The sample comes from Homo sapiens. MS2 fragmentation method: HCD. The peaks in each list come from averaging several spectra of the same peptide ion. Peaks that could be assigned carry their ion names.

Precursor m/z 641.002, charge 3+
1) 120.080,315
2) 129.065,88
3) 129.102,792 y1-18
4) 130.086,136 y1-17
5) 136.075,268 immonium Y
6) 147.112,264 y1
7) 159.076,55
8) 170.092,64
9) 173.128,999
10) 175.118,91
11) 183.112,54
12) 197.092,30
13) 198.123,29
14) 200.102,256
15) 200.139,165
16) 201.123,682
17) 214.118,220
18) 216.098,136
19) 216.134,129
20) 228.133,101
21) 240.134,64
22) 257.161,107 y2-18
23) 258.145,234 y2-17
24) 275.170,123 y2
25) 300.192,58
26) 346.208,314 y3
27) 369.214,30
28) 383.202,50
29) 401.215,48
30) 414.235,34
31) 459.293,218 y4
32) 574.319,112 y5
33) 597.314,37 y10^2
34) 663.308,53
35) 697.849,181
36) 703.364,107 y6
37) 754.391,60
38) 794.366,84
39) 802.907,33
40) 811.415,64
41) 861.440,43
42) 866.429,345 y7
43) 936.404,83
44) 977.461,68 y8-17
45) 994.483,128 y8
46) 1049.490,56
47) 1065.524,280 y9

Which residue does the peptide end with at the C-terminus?
Lysine (K)

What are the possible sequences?
DSIIAEVKAQYEDIAQK 0.99

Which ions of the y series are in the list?
y1, y2, y3, y4, y5, y6, y7, y8, y9 and y10.

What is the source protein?
Keratin, type II cytoskeletal 1 (KRT1, P04264), residues 348 to 364.